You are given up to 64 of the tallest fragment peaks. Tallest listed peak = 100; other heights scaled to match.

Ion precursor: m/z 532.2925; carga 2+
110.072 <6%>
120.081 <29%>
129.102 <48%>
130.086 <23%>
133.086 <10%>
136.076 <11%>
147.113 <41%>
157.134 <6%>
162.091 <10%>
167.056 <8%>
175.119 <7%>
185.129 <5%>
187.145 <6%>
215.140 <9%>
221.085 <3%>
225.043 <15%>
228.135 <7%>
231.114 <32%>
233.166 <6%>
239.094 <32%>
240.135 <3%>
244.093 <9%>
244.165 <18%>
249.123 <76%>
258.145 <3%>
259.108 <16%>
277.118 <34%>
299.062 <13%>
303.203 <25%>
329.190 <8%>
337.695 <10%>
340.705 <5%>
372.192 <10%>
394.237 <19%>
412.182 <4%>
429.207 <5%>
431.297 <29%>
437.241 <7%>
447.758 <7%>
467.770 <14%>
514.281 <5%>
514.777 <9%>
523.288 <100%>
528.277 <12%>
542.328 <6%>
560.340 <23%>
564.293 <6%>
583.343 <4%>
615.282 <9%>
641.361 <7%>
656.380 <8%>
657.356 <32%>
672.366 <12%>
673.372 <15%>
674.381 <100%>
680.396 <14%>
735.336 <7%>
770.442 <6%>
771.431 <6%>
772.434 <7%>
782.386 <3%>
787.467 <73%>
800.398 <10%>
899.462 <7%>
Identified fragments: [(120.081, "imm(F)"), (129.102, "y1-H2O"), (130.086, "y1-NH3"), (147.113, "y1"), (228.135, "IN internal"), (240.135, "EK-H2O internal"), (244.093, "NE internal"), (249.123, "a2"), (258.145, "EK internal"), (259.108, "b2-H2O"), (277.118, "b2"), (303.203, "y3"), (337.695, "y6^2+"), (372.192, "b3-H2O"), (394.237, "y7^2+"), (429.207, "NEKG internal"), (431.297, "y4"), (467.770, "y8^2+"), (523.288, "parent-H2O^2+"), (542.328, "y5-H2O"), (560.340, "y5"), (615.282, "b5-H2O"), (657.356, "y6-NH3"), (674.381, "y6"), (770.442, "y7-NH3"), (787.467, "y7"), (800.398, "b7-H2O"), (899.462, "b8-H2O")]
Candidate: EFINEKGVK [confident, 99%]
Chemical formula: C48H78N12O15
Protein: AMMECR1-like protein (AMMECR1L, Q6DCA0)
Species: Homo sapiens
Measured neutral mass: 1062.570 Da
Order not fixed by the main ion series: G7-V8

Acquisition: Origin (species): Homo sapiens. MS2 fragmentation method: HCD.